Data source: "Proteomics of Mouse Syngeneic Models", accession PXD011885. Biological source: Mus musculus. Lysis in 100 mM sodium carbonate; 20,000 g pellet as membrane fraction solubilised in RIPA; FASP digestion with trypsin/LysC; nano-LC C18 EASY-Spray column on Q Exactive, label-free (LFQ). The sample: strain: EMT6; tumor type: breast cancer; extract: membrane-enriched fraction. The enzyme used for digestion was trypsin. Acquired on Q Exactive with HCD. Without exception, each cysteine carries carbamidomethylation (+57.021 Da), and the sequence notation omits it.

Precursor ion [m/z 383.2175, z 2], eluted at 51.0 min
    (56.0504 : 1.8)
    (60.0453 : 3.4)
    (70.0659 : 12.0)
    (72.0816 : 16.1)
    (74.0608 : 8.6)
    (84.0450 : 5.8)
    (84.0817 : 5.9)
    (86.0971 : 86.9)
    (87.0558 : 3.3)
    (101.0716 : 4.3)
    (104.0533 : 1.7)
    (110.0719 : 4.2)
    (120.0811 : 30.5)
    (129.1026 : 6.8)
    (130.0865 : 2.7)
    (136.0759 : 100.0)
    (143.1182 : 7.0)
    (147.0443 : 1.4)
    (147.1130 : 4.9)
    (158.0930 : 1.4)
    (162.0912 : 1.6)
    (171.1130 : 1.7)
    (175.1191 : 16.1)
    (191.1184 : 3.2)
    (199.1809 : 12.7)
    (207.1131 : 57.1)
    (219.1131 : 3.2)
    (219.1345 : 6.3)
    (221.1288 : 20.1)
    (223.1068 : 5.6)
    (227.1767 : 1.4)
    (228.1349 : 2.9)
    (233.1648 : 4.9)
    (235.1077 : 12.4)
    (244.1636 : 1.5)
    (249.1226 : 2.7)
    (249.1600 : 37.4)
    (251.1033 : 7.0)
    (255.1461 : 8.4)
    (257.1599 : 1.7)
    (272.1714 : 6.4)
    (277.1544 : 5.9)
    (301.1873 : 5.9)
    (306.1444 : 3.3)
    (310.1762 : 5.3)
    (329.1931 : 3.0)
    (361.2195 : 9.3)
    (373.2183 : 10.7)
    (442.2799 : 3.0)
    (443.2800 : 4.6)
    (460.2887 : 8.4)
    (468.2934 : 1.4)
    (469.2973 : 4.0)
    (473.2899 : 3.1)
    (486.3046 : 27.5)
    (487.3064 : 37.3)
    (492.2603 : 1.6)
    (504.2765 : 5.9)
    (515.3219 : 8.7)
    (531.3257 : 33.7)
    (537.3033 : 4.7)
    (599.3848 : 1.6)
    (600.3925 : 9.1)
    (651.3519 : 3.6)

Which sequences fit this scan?
1. SFAVSVR (prob. 85%)

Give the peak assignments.
175.1191 y1
361.2195 y3
460.2887 y4
531.3257 y5
235.1077 b2
306.1444 b3
158.0930 y1-NH3
257.1599 y2-NH3
442.2799 y4-H2O
60.0453 a1
207.1131 a2
72.0816 immonium V
120.0811 immonium F

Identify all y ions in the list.
y1, y3, y4 and y5.

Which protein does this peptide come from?
Dolichyl pyrophosphate Man9GlcNAc2 alpha-1,3-glucosyltransferase (Alg6, Q3TAE8), residues 420 to 426.

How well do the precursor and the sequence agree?
A theoretical m/z of 383.2163 puts the error at +3.1 ppm.

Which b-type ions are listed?
b2 and b3.